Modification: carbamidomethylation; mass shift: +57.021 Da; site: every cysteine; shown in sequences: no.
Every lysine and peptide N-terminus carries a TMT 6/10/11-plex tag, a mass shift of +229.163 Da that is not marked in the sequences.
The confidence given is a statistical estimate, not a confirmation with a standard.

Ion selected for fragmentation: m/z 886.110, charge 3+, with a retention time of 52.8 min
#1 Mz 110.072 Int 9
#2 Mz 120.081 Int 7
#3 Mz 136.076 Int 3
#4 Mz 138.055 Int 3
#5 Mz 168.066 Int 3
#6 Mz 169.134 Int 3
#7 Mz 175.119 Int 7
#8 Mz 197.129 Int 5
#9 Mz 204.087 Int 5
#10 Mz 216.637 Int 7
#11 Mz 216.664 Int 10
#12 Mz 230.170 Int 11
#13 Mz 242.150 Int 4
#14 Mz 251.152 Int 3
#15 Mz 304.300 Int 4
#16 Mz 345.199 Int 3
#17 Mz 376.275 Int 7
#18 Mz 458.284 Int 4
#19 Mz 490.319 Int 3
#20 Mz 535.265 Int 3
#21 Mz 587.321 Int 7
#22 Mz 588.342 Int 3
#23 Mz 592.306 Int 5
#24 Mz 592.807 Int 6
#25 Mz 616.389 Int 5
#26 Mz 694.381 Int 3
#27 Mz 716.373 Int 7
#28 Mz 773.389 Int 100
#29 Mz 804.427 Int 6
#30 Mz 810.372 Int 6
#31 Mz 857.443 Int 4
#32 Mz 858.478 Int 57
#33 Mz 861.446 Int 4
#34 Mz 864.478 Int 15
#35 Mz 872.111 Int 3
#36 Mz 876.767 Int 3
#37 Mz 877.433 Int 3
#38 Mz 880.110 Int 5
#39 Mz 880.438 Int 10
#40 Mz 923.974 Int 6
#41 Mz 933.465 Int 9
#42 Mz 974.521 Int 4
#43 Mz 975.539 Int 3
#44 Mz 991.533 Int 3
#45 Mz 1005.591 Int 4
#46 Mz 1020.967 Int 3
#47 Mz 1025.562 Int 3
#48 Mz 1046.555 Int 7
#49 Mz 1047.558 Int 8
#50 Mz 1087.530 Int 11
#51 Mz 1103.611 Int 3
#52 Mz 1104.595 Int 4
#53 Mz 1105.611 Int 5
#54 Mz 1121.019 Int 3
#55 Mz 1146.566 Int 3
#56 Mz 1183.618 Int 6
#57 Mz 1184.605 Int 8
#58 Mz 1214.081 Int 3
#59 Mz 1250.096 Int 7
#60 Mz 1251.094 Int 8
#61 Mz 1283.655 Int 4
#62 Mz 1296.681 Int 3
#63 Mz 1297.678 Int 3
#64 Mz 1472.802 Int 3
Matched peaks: 120.081: F immonium | 175.119: y1 | 230.170: intact tag | 616.389: b4 | 810.372: y7 | 880.110: parent-H2O³⁺ | 880.438: parent-NH3³⁺ | 1020.967: y18²⁺ | 1121.019: y20²⁺
Suggested sequence: SVSLPIFSSFVTSQDENSASFR plus a sodium ion in place of a proton (+21.982 Da), site not determined
Chance of being right: 30%
Alternatives: another sequence or form (confidence 70%)

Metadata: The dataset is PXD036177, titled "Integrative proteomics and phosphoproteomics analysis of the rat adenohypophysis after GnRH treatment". The sample originates from Rattus norvegicus. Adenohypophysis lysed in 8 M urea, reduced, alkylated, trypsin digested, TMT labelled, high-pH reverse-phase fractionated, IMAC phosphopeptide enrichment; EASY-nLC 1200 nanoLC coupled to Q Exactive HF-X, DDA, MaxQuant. Experimental condition: material: adenohypophysis; multiplexed conditions: negative control and GnRH (gonadorelin) treated. The proteins were cleaved with trypsin. Fragmentation used: HCD.